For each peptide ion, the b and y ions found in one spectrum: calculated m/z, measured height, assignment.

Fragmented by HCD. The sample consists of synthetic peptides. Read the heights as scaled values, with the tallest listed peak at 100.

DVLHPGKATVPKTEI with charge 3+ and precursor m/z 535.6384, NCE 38
mz:132.102 int:11 = y1
mz:215.103 int:44 = b2
mz:261.145 int:1 = y2
mz:294.174 int:14 = y5++
mz:328.187 int:4 = b3
mz:362.192 int:8 = y3
mz:460.253 int:3 = b9++
mz:465.246 int:32 = b4
mz:490.287 int:14 = y4
mz:493.798 int:3 = y9++
mz:522.308 int:3 = y10++
mz:570.835 int:15 = y11++
mz:587.340 int:100 = y5
mz:619.320 int:3 = b6
mz:639.364 int:3 = y12++
mz:686.408 int:8 = y6
mz:747.415 int:7 = b7
mz:787.456 int:4 = y7
mz:818.452 int:3 = b8
mz:858.493 int:4 = y8
mz:919.500 int:3 = b9
mz:1018.568 int:4 = b10
mz:1140.662 int:7 = y11

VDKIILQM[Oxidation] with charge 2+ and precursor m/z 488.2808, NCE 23
mz:166.053 int:100 = y1
mz:215.103 int:12 = b2
mz:294.112 int:32 = y2
mz:343.198 int:7 = b3
mz:405.758 int:4 = b7++
mz:407.196 int:47 = y3
mz:456.282 int:26 = b4
mz:520.280 int:12 = y4
mz:569.366 int:56 = b5
mz:633.364 int:7 = y5
mz:682.450 int:35 = b6
mz:761.459 int:19 = y6
mz:810.508 int:38 = b7
mz:876.486 int:18 = y7

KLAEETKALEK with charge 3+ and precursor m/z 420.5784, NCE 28
mz:147.113 int:36 = y1
mz:242.186 int:3 = b2
mz:276.155 int:14 = y2
mz:294.689 int:6 = y5++
mz:313.223 int:3 = b3
mz:345.213 int:49 = y6++
mz:389.239 int:12 = y3
mz:400.729 int:10 = b7++
mz:409.735 int:7 = y7++
mz:436.248 int:5 = b8++
mz:442.266 int:10 = b4
mz:460.277 int:53 = y4
mz:474.256 int:19 = y8++
mz:492.790 int:3 = b9++
mz:509.774 int:91 = y9++
mz:557.311 int:15 = b10++
mz:566.316 int:100 = y10++
mz:571.309 int:16 = b5
mz:588.372 int:18 = y5
mz:672.356 int:12 = b6
mz:689.419 int:23 = y6
mz:800.451 int:6 = b7
mz:818.462 int:24 = y7
mz:947.504 int:25 = y8
mz:1018.542 int:11 = y9

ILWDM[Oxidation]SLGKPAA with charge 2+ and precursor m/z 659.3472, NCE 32
mz:161.092 int:4 = y2
mz:227.175 int:43 = b2
mz:258.145 int:100 = y3
mz:386.240 int:26 = y4
mz:395.710 int:4 = y8++
mz:413.255 int:4 = b3
mz:443.261 int:45 = y5
mz:453.223 int:2 = y9++
mz:528.282 int:6 = b4
mz:546.263 int:25 = y10++
mz:556.345 int:20 = y6
mz:602.805 int:9 = y11++
mz:643.377 int:29 = y7
mz:675.317 int:3 = b5
mz:762.349 int:8 = b6
mz:790.413 int:32 = y8
mz:875.433 int:2 = b7
mz:905.440 int:74 = y9
mz:932.455 int:4 = b8
mz:1060.550 int:2 = b9
mz:1091.519 int:60 = y10
mz:1204.603 int:11 = y11

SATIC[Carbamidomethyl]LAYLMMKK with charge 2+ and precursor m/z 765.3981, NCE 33
mz:147.113 int:27 = y1
mz:159.076 int:26 = b2
mz:260.124 int:52 = b3
mz:275.208 int:18 = y2
mz:373.208 int:7 = b4
mz:406.248 int:18 = y3
mz:533.239 int:5 = b5
mz:537.289 int:31 = y4
mz:579.298 int:23 = y9++
mz:635.840 int:12 = y10++
mz:646.323 int:3 = b6
mz:650.373 int:17 = y5
mz:686.363 int:13 = y11++
mz:717.360 int:3 = b7
mz:721.882 int:3 = y12++
mz:813.436 int:31 = y6
mz:880.423 int:2 = b8
mz:884.473 int:53 = y7
mz:997.557 int:41 = y8
mz:1157.588 int:100 = y9
mz:1270.672 int:17 = y10
mz:1371.720 int:6 = y11

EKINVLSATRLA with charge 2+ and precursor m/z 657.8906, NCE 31
mz:258.145 int:15 = b2
mz:359.240 int:5 = y3
mz:371.229 int:39 = b3
mz:460.288 int:6 = y4
mz:531.325 int:16 = y5
mz:556.825 int:11 = b10++
mz:584.340 int:10 = b5
mz:593.369 int:11 = y11++
mz:618.357 int:58 = y6
mz:731.441 int:100 = y7
mz:830.509 int:32 = y8
mz:944.552 int:93 = y9
mz:1057.636 int:66 = y10

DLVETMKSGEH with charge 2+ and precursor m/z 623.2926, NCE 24
mz:156.077 int:100 = y1
mz:229.118 int:70 = b2
mz:328.187 int:32 = b3
mz:429.173 int:15 = y4
mz:457.229 int:13 = b4
mz:459.703 int:19 = y8++
mz:509.237 int:87 = y9++
mz:557.268 int:23 = y5
mz:558.277 int:11 = b5
mz:565.779 int:26 = y10++
mz:688.308 int:17 = y6
mz:789.356 int:45 = y7
mz:918.399 int:57 = y8
mz:1017.467 int:26 = y9
mz:1090.509 int:30 = b10

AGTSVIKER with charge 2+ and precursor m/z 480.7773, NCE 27
mz:129.066 int:10 = b2
mz:175.119 int:41 = y1
mz:230.114 int:12 = b3
mz:304.162 int:14 = y2
mz:317.146 int:6 = b4
mz:322.708 int:10 = y5++
mz:366.224 int:52 = y6++
mz:416.214 int:14 = b5
mz:416.748 int:63 = y7++
mz:432.257 int:46 = y3
mz:445.259 int:57 = y8++
mz:545.341 int:100 = y4
mz:731.441 int:46 = y6
mz:786.436 int:14 = b8
mz:832.489 int:7 = y7
mz:889.510 int:7 = y8

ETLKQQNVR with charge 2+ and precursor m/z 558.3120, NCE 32
mz:175.119 int:16 = y1
mz:231.098 int:11 = b2
mz:274.187 int:5 = y2
mz:386.725 int:23 = y6++
mz:388.230 int:8 = y3
mz:443.267 int:15 = y7++
mz:493.791 int:13 = y8++
mz:516.289 int:34 = y4
mz:644.347 int:100 = y5
mz:772.442 int:51 = y6
mz:885.526 int:23 = y7

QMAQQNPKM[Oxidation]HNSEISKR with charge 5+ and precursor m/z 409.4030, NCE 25
mz:175.119 int:13 = y1
mz:195.627 int:6 = y3++
mz:252.169 int:17 = y4++
mz:303.214 int:12 = y2
mz:331.143 int:9 = b3
mz:360.206 int:20 = y6++
mz:390.246 int:43 = y3
mz:417.227 int:39 = y7++
mz:448.235 int:100 = y11+++
mz:485.757 int:11 = y8++
mz:486.249 int:21 = y12+++
mz:503.330 int:21 = y4
mz:528.935 int:44 = y13+++
mz:559.275 int:11 = y9++
mz:571.621 int:24 = y14+++
mz:595.300 int:28 = y15+++
mz:623.322 int:5 = y10++
mz:632.373 int:15 = y5
mz:671.848 int:33 = y11++
mz:719.405 int:13 = y6
mz:728.870 int:8 = y12++

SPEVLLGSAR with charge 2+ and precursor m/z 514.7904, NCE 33
mz:175.119 int:10 = y1
mz:185.092 int:45 = b2
mz:246.156 int:3 = y2
mz:314.135 int:85 = b3
mz:333.188 int:7 = y3
mz:390.210 int:84 = y4
mz:413.203 int:31 = b4
mz:471.274 int:28 = y9++
mz:503.294 int:83 = y5
mz:526.287 int:11 = b5
mz:616.378 int:100 = y6
mz:639.371 int:1 = b6
mz:715.446 int:47 = y7
mz:844.489 int:36 = y8
mz:941.541 int:1 = y9